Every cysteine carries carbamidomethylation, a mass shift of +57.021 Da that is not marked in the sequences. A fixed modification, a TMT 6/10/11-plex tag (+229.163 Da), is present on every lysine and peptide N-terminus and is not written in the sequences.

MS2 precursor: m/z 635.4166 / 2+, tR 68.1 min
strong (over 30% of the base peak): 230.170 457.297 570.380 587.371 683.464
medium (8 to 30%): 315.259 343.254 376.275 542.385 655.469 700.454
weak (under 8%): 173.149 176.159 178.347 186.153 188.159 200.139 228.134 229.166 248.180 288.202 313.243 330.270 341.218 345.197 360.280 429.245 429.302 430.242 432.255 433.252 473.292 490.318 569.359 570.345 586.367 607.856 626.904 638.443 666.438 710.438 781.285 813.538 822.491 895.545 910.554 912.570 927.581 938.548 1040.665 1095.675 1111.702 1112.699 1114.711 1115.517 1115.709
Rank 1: LNLLPNK (prob. 70%)
Interpreted peaks: 376.275 y1, 490.318 y2, 587.371 y3, 700.454 y4, 813.538 y5, 927.581 y6, 343.254 b1, 457.297 b2, 570.380 b3, 683.464 b4, 473.292 y2-17, 569.359 y3-18, 570.345 y3-17, 910.554 y6-17, 666.438 b4-17, 315.259 a1, 429.302 a2, 542.385 a3, 655.469 a4, 626.904 p-17^2, 200.139 int NL-28, 228.134 int NL, 341.218 int NLL, 230.170 whole tag

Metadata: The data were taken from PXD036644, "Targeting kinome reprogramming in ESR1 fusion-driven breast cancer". The study's record names Homo sapiens and Mus musculus. Proteins were subjected to digestion with trypsin. Instrument: LTQ Orbitrap (fragmentation by HCD).